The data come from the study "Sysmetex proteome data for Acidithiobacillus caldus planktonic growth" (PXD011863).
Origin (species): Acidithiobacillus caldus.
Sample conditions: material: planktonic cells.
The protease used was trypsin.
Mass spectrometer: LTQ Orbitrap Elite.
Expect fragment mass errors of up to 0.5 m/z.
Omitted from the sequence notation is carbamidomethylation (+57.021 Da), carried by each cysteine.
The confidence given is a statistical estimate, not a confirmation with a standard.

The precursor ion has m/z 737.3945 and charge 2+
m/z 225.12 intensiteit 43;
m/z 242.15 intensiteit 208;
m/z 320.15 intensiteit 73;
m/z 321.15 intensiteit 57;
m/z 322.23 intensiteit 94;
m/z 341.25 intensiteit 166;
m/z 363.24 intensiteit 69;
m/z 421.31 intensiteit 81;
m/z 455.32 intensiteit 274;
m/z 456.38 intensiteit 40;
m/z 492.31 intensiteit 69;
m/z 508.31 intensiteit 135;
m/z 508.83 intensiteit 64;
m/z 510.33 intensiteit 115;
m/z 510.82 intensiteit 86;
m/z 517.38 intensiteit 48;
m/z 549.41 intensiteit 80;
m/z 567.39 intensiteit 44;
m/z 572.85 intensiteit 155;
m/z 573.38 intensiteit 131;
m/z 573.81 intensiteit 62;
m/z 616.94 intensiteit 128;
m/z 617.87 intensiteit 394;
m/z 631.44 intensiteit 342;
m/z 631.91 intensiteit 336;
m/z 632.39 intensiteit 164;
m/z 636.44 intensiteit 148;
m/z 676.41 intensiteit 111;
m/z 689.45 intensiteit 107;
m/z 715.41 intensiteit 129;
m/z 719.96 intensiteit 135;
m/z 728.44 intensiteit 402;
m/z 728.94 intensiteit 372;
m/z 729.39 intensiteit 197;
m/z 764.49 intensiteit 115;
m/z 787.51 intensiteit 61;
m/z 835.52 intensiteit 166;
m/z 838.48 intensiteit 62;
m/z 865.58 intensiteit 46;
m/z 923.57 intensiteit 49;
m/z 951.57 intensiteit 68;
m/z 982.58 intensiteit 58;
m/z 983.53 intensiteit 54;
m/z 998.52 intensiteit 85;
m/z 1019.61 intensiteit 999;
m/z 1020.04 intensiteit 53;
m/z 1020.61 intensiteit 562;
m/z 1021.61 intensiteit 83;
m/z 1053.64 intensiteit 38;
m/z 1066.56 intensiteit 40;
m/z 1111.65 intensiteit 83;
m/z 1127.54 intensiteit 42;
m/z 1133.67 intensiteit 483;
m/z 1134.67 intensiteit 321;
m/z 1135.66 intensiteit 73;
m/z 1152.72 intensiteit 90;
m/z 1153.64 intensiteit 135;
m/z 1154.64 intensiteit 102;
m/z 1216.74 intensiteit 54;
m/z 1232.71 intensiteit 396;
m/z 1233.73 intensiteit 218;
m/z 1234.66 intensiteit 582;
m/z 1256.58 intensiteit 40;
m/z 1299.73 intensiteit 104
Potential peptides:
1. IQVNPGTQSGAVFR (confidence 99%)
Theoretical neutral mass: 1472.7736 Da | Error: +0.6 ppm | Bonds covered: 11 of 13 | Order not fixed by the main ion series: I1-Q2, P5-G6
Annotated peaks: b2-NH3 225.12, b2 242.15, y2 322.23, b3 341.25, y3 421.31, b4 455.32, b4 iso1 456.38, y4 492.31, y10++ 510.33, y5 549.41, y11++ 567.39, y12++ 616.94, y6 636.44, p-H2O++ 728.44, y7 764.49, b8 838.48, y8 865.58, b10 982.58, y10 1019.61, b11 1053.64, y11 1133.67, y11 iso1 1134.67, b12 1152.72, y12 1232.71, y12 iso1 1233.73, b13 1299.73